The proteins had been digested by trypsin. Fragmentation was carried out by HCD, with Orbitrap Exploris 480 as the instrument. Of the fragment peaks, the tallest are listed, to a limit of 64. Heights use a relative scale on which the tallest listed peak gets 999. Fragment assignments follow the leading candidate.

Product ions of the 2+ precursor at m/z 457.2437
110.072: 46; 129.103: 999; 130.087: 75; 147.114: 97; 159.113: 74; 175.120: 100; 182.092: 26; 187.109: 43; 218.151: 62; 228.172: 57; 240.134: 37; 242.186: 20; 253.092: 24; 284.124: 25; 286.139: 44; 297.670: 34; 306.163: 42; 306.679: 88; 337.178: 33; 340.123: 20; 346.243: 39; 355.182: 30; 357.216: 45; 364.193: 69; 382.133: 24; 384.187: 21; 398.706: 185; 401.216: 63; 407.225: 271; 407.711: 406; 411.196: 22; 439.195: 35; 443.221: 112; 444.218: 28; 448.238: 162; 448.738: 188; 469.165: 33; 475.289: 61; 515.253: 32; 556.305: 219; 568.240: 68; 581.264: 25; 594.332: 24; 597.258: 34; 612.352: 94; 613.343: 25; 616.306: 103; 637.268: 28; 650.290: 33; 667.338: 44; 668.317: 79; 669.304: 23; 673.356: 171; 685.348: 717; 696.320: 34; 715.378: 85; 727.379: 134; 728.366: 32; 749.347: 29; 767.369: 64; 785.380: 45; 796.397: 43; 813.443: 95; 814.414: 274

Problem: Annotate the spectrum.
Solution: 147.11 is y1 +K, 218.15 is y2 +A, 346.24 is y3 +K, 475.29 is y4 +E, 612.35 is y5 +H, 306.68 is y5 2+, 727.38 is y6 +D, 364.19 is y6 2+, 814.41 is y7 +S, 407.71 is y7 2+, 187.11 is b2 +VS, 439.20 is b4 +DH, 568.24 is b5 +E, 767.37 is b7 +KA, 384.19 is b7 2+, 129.10 is y1-H2O, 130.09 is y1-NH3, 594.33 is y5-H2O, 297.67 is y5-H2O 2+, 355.18 is y6-H2O 2+, 796.40 is y7-H2O, 398.71 is y7-H2O 2+, 284.12 is b3-H2O, 159.11 is a2, 448.24 is prec-H2O 2+, 448.74 is prec-NH3 2+, 110.07 is Imm-H

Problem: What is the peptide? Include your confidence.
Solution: VSDHEKAK
Confidence: 0.99
Could also be: none in contention